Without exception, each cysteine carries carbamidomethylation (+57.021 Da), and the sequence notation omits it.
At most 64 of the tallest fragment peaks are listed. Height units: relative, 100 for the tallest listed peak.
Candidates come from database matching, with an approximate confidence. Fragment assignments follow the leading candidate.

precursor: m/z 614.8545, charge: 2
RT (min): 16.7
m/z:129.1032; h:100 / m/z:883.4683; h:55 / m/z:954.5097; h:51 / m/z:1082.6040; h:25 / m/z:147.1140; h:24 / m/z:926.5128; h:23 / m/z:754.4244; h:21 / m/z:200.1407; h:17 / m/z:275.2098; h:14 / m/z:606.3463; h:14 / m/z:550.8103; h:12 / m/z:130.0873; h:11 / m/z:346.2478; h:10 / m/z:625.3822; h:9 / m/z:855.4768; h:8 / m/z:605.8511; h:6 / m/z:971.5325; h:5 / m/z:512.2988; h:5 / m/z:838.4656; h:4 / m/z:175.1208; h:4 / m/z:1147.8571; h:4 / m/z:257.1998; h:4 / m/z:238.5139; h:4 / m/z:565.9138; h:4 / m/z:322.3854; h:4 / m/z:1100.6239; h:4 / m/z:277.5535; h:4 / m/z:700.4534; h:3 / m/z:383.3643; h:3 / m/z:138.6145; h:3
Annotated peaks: y1-18 (129.10) | y1-17 (130.09) | y1 (147.11) | internal-AK (200.14) | y2-18 (257.20) | y2 (275.21) | y3 (346.25) | b4 (512.30) | p-18(2+) (605.85) | p-17(2+) (606.35) | b5 (625.38) | b6 (754.42) | a7 (855.48) | b7 (883.47) | a8 (926.51) | b8 (954.51) | b9 (1082.60)
Match: RLQNLEEAKK, 0.99
Modifications: none | Theoretical neutral mass: 1227.6935 Da | Share of listed intensity explained: 87% | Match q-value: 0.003 | Protein match: Asparagine--tRNA ligase, cytoplasmic (LOC113503013, A0A7E5WIQ6) | Location: 97-106 | Taxon: Trichoplusia ni | Observed mass: 1227.694 Da | Order taken from the database: R1-N4

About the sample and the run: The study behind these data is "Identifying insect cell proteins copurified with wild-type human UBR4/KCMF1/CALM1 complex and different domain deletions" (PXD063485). Source species: Trichoplusia ni. The sample: strain: High Five cells; material: purified recombinant human UBR4/KCMF1/CALM1 complex with copurified insect proteins; extract: HisTrap affinity and size-exclusion purification. enzyme=trypsin. Spectra from Orbitrap Exploris 480, fragmentation method HCD.